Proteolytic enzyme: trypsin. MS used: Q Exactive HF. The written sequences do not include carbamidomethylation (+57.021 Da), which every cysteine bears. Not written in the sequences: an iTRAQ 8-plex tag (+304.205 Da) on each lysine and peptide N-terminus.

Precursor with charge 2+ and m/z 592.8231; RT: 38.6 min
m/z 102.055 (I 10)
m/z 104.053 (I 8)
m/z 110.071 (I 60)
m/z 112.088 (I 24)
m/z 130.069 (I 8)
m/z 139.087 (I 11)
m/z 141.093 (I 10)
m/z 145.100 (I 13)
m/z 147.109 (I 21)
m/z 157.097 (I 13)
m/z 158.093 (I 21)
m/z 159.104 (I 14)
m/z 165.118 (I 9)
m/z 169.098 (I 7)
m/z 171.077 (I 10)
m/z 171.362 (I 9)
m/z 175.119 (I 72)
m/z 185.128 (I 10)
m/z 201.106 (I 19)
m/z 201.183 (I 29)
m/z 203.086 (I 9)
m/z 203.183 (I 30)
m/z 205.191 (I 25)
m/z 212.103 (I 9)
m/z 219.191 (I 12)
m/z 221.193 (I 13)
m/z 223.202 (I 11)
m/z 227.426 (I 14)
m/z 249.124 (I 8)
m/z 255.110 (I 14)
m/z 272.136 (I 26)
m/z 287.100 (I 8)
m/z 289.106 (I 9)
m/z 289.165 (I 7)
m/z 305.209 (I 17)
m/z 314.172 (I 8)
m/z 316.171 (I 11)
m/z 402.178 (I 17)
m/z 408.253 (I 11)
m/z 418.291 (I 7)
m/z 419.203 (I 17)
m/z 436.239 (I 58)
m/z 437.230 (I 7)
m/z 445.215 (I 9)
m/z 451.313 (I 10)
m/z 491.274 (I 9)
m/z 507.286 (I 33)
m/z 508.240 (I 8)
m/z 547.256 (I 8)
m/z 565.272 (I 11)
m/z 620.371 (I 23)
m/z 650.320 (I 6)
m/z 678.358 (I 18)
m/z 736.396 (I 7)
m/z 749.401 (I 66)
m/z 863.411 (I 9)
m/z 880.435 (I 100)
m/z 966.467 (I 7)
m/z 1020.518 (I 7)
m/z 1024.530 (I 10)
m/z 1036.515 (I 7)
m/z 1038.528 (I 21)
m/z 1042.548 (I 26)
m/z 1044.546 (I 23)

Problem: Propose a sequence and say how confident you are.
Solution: MALEFNR, probability 0.95

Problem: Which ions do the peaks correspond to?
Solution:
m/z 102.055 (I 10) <imm(E)>
m/z 104.053 (I 8) <imm(M)>
m/z 110.071 (I 60) <?>
m/z 112.088 (I 24) <imm(R-NH3)>
m/z 130.069 (I 8) <?>
m/z 139.087 (I 11) <?>
m/z 141.093 (I 10) <?>
m/z 145.100 (I 13) <?>
m/z 147.109 (I 21) <?>
m/z 157.097 (I 13) <?>
m/z 158.093 (I 21) <y1-NH3>
m/z 159.104 (I 14) <?>
m/z 165.118 (I 9) <?>
m/z 169.098 (I 7) <?>
m/z 171.077 (I 10) <?>
m/z 171.362 (I 9) <?>
m/z 175.119 (I 72) <y1>
m/z 185.128 (I 10) <?>
m/z 201.106 (I 19) <?>
m/z 201.183 (I 29) <?>
m/z 203.086 (I 9) <?>
m/z 203.183 (I 30) <?>
m/z 205.191 (I 25) <?>
m/z 212.103 (I 9) <?>
m/z 219.191 (I 12) <?>
m/z 221.193 (I 13) <?>
m/z 223.202 (I 11) <?>
m/z 227.426 (I 14) <?>
m/z 249.124 (I 8) <?>
m/z 255.110 (I 14) <?>
m/z 272.136 (I 26) <y2-NH3>
m/z 287.100 (I 8) <?>
m/z 289.106 (I 9) <?>
m/z 289.165 (I 7) <y2>
m/z 305.209 (I 17) <?>
m/z 314.172 (I 8) <int. ALE>
m/z 316.171 (I 11) <?>
m/z 402.178 (I 17) <?>
m/z 408.253 (I 11) <a1>
m/z 418.291 (I 7) <?>
m/z 419.203 (I 17) <y3-NH3>
m/z 436.239 (I 58) <?>
m/z 437.230 (I 7) <?>
m/z 445.215 (I 9) <?>
m/z 451.313 (I 10) <?>
m/z 491.274 (I 9) <?>
m/z 507.286 (I 33) <b2>
m/z 508.240 (I 8) <?>
m/z 547.256 (I 8) <y4-H2O>
m/z 565.272 (I 11) <y4>
m/z 620.371 (I 23) <b3>
m/z 650.320 (I 6) <?>
m/z 678.358 (I 18) <y5>
m/z 736.396 (I 7) <?>
m/z 749.401 (I 66) <y6>
m/z 863.411 (I 9) <?>
m/z 880.435 (I 100) <?>
m/z 966.467 (I 7) <?>
m/z 1020.518 (I 7) <?>
m/z 1024.530 (I 10) <?>
m/z 1036.515 (I 7) <?>
m/z 1038.528 (I 21) <?>
m/z 1042.548 (I 26) <?>
m/z 1044.546 (I 23) <?>

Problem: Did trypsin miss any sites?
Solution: It has none.

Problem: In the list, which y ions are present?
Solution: y1, y2, y4, y5 and y6.

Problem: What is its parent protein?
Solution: TNFAIP3-interacting protein 1 (A0A8C2RNL7), residues 166 to 172; number of other genes with the same peptide: 3.